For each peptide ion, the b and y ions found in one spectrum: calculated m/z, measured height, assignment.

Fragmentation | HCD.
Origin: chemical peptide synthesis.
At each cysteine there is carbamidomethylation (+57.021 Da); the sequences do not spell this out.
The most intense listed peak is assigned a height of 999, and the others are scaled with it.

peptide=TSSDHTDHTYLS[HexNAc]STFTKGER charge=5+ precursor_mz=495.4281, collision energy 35
175.119[539] y1
189.087[300] b2
245.143[40] y4^2
295.666[110] y5^2
304.162[40] y2
361.183[999] y3
369.201[180] y6^2
391.146[60] b4
419.725[150] y7^2
441.173[400] b8^2
463.241[120] y8^2
489.278[709] y4
491.697[180] b9^2
528.205[50] b5
573.228[60] b10^2
590.326[969] y5
629.770[60] b11^2
664.838[170] y10^2
737.394[549] y6
744.279[170] b7
838.442[350] y7
881.338[50] b8
925.474[470] y8

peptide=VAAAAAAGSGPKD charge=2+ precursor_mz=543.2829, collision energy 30
134.045[170] y1
171.113[879] b2
242.150[649] b3
262.140[60] y2
313.187[330] b4
359.193[90] y3
384.224[130] b5
416.214[110] y4
422.712[50] y10^2
455.261[120] b6
458.230[60] y11^2
503.246[100] y5
560.267[390] y6
631.305[500] y7
702.342[799] y8
773.379[939] y9
824.426[50] b11
844.416[599] y10
915.453[999] y11
986.490[320] y12

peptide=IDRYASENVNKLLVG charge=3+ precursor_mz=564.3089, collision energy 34
175.108[480] y2
229.118[30] b2
288.192[10] y3
310.164[10] b5^2
385.219[110] b3
418.201[30] b7^2
475.222[110] b8^2
524.757[80] b9^2
529.371[50] y5
548.283[60] b4
581.778[40] b10^2
619.320[260] b5
643.414[190] y6
645.826[200] b11^2
702.367[999] b12^2
706.352[220] b6
742.482[30] y7
758.910[390] b13^2
835.394[400] b7
949.437[559] b8
1048.506[250] b9
1162.549[310] b10
1290.644[50] b11

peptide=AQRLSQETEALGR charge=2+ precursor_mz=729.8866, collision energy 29
175.119[519] y1
200.103[280] b2
232.140[140] y2
356.204[420] b3
416.262[999] y4
545.304[80] y5
557.778[120] b10^2
630.339[250] y11^2
646.352[629] y6
775.394[120] y7
813.421[519] b7
903.453[130] y8
914.469[90] b8
990.485[470] y9
1043.512[809] b9
1103.569[659] y10
1114.549[360] b10
1227.633[230] b11
1284.654[330] b12

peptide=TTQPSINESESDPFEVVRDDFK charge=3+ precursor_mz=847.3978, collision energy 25
203.103[52] b2
294.181[91] y2
331.161[52] b3
409.208[26] y3
626.322[78] y10^2
727.352[26] y12^2
791.873[13] y13^2
835.389[65] y14^2
899.910[39] y15^2
956.932[143] y16^2
958.448[26] b9
1013.474[39] y17^2
1056.990[52] y18^2
1105.516[999] y19^2
1169.545[52] y20^2
1251.637[65] y10

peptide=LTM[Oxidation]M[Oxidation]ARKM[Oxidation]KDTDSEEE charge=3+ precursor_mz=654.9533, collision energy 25
148.060[866] y1
215.139[133] b2
277.103[266] y2
735.841[133] b12^2
736.348[67] b6
779.357[133] b13^2
801.343[200] y13^2
843.878[932] b14^2
874.860[266] y14^2
908.400[999] b15^2
925.384[133] y15^2

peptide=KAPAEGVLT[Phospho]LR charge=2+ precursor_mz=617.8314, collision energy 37
175.119[571] y1
200.139[428] b2
288.203[999] y2
341.188[57] y5^2
497.272[86] b5
518.265[285] y9^2
582.301[86] y4
681.370[57] y5
738.391[228] y6
867.434[143] y7
1035.523[228] y9
1106.561[57] y10

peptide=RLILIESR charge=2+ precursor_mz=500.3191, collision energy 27
175.119[110] y1
262.151[999] y2
270.192[20] b2
383.277[20] b3
391.194[20] y3
496.361[40] b4
609.445[110] b5
617.362[50] y5
730.446[90] y6
738.487[949] b6
825.519[80] b7
843.530[200] y7

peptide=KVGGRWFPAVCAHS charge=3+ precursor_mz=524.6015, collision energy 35
106.050[204] y1
228.171[61] b2
243.109[795] y2
314.146[163] y3
371.171[163] y7^2
416.235[102] b7^2
464.761[41] b8^2
474.177[224] y4
500.280[143] b9^2
549.814[122] b10^2
573.245[143] y5
629.829[122] b11^2
644.282[143] y6
665.348[61] b12^2
672.817[999] y12^2
722.351[836] y13^2
741.335[306] y7
831.462[102] b7
999.552[41] b9
1098.621[20] b10